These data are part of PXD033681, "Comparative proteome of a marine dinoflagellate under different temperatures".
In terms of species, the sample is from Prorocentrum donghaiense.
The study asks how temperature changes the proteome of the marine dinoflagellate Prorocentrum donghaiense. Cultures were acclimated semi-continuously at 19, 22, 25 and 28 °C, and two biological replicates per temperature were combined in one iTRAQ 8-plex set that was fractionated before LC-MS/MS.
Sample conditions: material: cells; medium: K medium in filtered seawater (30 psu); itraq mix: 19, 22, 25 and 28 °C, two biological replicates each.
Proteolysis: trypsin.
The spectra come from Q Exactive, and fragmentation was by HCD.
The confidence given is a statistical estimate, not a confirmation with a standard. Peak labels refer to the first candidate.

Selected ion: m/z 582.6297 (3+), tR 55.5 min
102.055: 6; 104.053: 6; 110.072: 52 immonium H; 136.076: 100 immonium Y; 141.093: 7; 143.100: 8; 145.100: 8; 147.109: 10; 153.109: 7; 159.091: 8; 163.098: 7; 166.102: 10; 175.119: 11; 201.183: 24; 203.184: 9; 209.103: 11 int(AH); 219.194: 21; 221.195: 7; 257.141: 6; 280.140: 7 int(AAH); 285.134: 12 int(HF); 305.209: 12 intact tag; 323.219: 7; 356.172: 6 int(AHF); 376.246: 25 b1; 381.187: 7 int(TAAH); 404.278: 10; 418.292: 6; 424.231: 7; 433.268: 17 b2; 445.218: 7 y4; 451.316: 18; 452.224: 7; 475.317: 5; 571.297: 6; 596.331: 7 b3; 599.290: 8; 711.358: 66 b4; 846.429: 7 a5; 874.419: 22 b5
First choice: (+304.21)-AGYDYLATAAHFAA (medium, 80%); or something unlisted (very low, 20%)